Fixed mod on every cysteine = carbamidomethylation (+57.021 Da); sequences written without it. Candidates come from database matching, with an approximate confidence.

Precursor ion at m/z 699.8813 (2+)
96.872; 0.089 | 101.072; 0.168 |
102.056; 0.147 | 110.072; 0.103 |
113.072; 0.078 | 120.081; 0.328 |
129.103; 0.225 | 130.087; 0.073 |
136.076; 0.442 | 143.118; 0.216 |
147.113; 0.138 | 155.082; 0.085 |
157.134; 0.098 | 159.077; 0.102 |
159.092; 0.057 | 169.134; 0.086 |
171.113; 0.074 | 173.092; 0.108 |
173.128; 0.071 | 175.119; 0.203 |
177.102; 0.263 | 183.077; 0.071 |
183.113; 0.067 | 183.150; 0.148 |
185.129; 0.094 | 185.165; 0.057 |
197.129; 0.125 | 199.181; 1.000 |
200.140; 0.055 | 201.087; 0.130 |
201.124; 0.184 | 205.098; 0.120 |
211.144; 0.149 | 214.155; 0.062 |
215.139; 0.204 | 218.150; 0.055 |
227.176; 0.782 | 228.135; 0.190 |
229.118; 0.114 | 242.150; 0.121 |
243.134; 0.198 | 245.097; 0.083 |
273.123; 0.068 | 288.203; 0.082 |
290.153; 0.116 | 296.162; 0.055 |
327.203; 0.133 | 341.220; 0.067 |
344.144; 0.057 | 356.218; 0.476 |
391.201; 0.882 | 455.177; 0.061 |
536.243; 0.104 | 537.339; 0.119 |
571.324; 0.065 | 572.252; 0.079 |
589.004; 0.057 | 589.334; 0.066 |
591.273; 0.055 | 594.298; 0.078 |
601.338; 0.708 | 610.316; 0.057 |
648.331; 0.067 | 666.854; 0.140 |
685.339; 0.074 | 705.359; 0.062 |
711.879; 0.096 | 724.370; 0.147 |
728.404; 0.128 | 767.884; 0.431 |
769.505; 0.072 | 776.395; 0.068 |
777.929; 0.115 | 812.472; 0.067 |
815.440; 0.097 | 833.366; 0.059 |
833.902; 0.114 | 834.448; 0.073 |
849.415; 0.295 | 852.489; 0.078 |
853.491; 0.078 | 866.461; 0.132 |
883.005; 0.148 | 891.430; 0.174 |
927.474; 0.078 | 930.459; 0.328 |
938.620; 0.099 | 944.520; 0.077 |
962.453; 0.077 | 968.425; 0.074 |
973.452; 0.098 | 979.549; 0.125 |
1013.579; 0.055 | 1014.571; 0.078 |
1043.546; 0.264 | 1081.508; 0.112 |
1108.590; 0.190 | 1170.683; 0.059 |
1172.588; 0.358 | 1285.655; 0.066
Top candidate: ILEIDDVPLPM[+15.9949]K
Conf.: near certain, 99%
Runners-up: none close
Modifications: oxidation on M11 | Chemical formula: C63H107N13O20S | Matched intensity: 40% | Bond coverage: 7 of 11 | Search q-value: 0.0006 | Order not fixed by the main ion series: D6-V7, P8-L9, P10-M11
Labelled peaks:
- 199.181: a2
- 391.201: y3
- 227.176: b2
- 601.338: y5
- 356.218: b3
- 1172.588: y10
- 930.459: y8
- 1043.546: y9
- 129.103: y1-H2O
- 1108.590: y10-CH4SO
- 102.056: imm(E)
- 147.113: y1
- 327.203: y3-CH4SO
- 866.461: y8-CH4SO
- 979.549: y9-CH4SO
- 537.339: y5-CH4SO
- 815.440: y7
- 130.087: y1-NH3
- 344.144: int. IDD

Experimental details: Conditions of this sample: organism: Synechococcus; treatment: cyanophage infection. Peptides were produced with trypsin as the protease. Setup: Q Exactive, HCD.